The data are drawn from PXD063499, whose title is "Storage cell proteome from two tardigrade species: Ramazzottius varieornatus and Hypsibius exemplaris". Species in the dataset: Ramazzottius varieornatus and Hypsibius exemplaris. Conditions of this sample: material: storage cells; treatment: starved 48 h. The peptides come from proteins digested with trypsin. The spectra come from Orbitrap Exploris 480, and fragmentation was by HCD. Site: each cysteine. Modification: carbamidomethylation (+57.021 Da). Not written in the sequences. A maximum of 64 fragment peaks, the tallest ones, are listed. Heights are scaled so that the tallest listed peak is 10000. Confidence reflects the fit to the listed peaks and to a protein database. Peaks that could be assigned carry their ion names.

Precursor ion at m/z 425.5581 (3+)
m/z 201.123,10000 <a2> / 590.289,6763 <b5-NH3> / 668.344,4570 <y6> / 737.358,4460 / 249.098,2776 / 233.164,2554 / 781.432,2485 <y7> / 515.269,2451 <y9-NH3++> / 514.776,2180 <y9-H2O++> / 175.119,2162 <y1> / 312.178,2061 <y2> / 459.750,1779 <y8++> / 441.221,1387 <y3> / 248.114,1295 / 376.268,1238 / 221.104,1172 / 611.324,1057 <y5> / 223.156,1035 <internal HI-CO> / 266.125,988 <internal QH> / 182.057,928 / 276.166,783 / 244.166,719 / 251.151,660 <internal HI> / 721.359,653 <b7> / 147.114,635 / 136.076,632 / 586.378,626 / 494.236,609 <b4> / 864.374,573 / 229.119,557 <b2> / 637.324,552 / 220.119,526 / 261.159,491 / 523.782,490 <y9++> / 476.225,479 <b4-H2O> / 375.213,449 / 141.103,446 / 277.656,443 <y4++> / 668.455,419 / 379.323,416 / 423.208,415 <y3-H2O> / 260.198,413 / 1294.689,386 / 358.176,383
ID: DIQHIGGLEHR
Reliability: 99%
Mods: none
Elemental formula: C54H87N19O17
Calculated mass: 1273.6527 Da
Precursor mass error: -0.2 ppm
Explained intensity: 65%
Cleavages seen: 9 of 10
From protein: Glucosidase II subunit alpha (RvY_07925-1, A0A1D1V411)
Residues: 547-557
Neutral mass: 1273.652 Da
Residues whose order the peaks leave open: D1-I2